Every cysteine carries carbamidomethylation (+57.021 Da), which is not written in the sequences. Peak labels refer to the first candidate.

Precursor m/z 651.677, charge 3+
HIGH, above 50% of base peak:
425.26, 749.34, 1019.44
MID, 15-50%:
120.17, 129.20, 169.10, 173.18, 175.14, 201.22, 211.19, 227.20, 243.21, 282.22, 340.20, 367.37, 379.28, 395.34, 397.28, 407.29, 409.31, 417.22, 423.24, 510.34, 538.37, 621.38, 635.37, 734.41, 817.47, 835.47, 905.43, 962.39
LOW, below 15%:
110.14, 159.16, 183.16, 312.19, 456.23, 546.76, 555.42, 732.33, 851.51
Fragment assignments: 175.14 [y1] | 183.16 [a2] | 211.19 [b2] | 282.22 [b3] | 395.34 [b4] | 417.22 [y3] | 510.34 [y9++] | 621.38 [b6] | 635.37 [y4] | 732.33 [y5-NH3] | 734.41 [b7] | 749.34 [y5] | 817.47 [b8-H2O] | 835.47 [b8] | 905.43 [y7] | 962.39 [y8] | 1019.44 [y9]
Proposed sequence: LPAIPELTVGGGVNW[Dioxidation]QNR - fairly high, 90%
Modifications: dioxidation on W15
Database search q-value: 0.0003
Measured neutral mass: 1952.009 Da
Stretches of unproven order: L1-P2, P5-E6, G12-V13, Q16-N17

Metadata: Sample details: organism: Salmonella enterica serovar Typhimurium; material: cells; medium: M9CA medium with glucose. Digestion was done with trypsin. These spectra were measured on Orbitrap Fusion Lumos. The fragment scans are low resolution (about ±0.5 m/z).